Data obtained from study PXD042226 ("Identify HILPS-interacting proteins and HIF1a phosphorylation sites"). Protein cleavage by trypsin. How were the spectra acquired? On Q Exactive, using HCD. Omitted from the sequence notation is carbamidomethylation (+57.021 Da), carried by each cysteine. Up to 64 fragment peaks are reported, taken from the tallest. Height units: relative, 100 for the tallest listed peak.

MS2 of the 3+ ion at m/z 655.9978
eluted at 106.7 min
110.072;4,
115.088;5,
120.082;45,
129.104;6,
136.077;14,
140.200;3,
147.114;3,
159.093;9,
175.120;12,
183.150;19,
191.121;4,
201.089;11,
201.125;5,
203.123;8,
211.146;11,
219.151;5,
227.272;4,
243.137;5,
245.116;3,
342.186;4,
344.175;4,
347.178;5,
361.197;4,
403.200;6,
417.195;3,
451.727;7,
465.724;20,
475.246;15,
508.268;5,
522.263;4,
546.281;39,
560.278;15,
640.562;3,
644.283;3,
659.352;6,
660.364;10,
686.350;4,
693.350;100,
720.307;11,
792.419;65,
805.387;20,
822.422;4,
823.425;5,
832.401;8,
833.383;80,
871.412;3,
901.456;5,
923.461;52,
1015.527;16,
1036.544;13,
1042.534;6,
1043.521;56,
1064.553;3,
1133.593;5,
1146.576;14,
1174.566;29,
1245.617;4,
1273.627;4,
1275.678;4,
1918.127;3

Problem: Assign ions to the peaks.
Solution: 175.120 is y1, 361.197 is y2, 475.246 is y3, 546.281 is y4, 693.350 is y5, 347.178 is y5++, 792.419 is y6, 923.461 is y7, 1036.544 is y8, 1133.593 is y9, 833.383 is b7, 417.195 is b7++, 465.724 is b8++, 1043.521 is b9, 522.263 is b9++, 1174.566 is b10, 1273.627 is b11, 344.175 is y2-NH3, 805.387 is a7, 1015.527 is a9, 183.150 is internal LP-CO, 211.146 is internal LP, 342.186 is internal PLM, 120.082 is Imm-F, 159.093 is Imm-W

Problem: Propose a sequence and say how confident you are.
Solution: DFN[Deamidated]REGLPLMVFANWR, 0.85; or none of these, 0.15

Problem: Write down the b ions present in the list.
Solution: b7, b8, b9, b10 and b11.

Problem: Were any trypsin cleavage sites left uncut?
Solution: 1, on the C-terminal side of R4.